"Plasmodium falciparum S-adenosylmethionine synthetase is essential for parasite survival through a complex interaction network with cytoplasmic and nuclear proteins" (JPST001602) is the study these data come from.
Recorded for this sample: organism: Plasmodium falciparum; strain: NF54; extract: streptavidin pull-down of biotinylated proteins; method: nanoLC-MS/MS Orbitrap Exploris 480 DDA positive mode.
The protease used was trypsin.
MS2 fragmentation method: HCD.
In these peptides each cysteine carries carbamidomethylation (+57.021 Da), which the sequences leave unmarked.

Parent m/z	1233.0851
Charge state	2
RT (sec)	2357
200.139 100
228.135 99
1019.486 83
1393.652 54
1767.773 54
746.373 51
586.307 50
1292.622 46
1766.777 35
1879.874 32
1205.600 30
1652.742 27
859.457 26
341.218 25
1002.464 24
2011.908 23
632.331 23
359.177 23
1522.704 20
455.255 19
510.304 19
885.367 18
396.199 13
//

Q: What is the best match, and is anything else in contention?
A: NILNMLDEETSSVCINENLEK
Match confidence: 0.99

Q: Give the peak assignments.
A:
200.139	a2
228.135	b2
341.218	b3
359.177	internal LNM
455.255	b4
586.307	b5
632.331	y5
746.373	y6
859.457	y7
1002.464	y8-NH3
1019.486	y8
1205.600	y10
1292.622	y11
1393.652	y12
1522.704	y13
1766.777	y15
1767.773	y15 13C
1879.874	y16